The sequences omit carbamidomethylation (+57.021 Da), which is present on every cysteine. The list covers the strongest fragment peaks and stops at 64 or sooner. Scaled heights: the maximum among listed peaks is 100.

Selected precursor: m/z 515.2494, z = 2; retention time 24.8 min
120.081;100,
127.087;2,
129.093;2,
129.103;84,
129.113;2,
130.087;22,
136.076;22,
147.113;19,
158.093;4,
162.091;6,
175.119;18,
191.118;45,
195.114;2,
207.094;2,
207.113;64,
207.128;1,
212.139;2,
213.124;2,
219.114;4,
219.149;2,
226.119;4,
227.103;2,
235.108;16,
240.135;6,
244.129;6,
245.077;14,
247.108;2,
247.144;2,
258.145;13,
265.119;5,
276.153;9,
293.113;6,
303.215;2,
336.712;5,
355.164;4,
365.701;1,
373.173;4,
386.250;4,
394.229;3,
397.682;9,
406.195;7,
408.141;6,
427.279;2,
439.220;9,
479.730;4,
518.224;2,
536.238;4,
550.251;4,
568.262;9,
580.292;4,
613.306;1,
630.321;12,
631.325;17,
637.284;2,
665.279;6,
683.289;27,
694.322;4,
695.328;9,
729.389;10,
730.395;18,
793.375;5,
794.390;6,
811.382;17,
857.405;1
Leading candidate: AFKDEYEK, 0.99
Mods: none
Elemental formula: C47H68N10O16
Error: +2.7 ppm
Bonds covered: 7 of 7
Protein: Glutamyl-tRNA(Gln) amidotransferase subunit A (gatA, Q73Q68)
Protein positions: 27-34
Observed mass: 1028.484 Da
Order taken from the database: none
Peaks accounted for: {"147.113": "y1", "276.153": "y2", "439.220": "y3", "568.262": "y4", "683.289": "y5", "811.382": "y6", "406.195": "y6(2+)", "479.730": "y7(2+)", "219.114": "b2", "129.103": "y1-18", "130.087": "y1-17", "258.145": "y2-18", "550.251": "y4-18", "665.279": "y5-18", "793.375": "y6-18", "397.682": "y6-17(2+)", "191.118": "a2", "244.129": "int KD", "245.077": "int DE", "265.119": "int EY-28", "293.113": "int EY", "355.164": "int KDE-18", "373.173": "int KDE", "408.141": "int DEY", "536.238": "int KDEY", "120.081": "immonium F", "136.076": "immonium Y"}

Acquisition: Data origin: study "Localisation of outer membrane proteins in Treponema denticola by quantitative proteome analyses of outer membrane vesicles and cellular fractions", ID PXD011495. The sample material stems from Treponema denticola ATCC 35405. Conditions of this sample: strain: ATCC 35405. Proteins were proteolysed with trypsin. Instrument: Q Exactive, HCD.